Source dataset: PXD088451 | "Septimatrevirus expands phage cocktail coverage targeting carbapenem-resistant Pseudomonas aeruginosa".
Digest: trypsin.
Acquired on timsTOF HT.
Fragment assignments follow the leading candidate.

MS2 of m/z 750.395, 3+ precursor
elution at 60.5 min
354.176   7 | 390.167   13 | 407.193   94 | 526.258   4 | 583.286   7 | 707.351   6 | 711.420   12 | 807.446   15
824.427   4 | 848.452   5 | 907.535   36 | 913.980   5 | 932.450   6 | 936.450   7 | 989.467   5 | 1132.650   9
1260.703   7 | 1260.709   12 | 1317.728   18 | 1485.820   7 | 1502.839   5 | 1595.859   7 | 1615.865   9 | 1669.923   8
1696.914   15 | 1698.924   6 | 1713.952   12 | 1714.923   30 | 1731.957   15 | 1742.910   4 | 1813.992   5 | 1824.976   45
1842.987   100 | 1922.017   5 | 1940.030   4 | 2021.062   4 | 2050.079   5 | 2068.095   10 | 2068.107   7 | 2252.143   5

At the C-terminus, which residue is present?
Y, that is, tyrosine.

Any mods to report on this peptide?
Modifications to report: none.

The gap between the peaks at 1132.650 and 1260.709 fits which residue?
The distance between the peaks is 128.059, which fits the residue mass of glutamine (Q), 128.059.

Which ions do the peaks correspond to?
y3 +PQY (407.19); y8 (932.45); y9 +G (989.47); y19 (2021.06); b6 (711.42); b8 +PV (907.54); b11 +PGA (1132.65); b12 +Q (1260.71); b13 +G (1317.73); b15 +PA (1485.82); b16^2 +Q (807.45); b17 +T (1714.92); b18 +Q (1842.99); b19 +P (1940.03); b20 +Q (2068.10); y3-NH3 (390.17); b16-H2O (1595.86); b17-H2O (1696.91); b18-H2O (1824.98); b20-H2O (2050.08); int QPQ (354.18)

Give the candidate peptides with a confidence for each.
  VEVNLRPVPGAQGPAQTQPQY	0.99

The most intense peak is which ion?
Identity of m/z 1842.987: b18 - the first 18 residues (VEVNLRPVPGAQGPAQTQ), charge 1+.

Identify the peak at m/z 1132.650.
m/z 1132.650 is b11: the first 11 residues (VEVNLRPVPGA), charge 1+.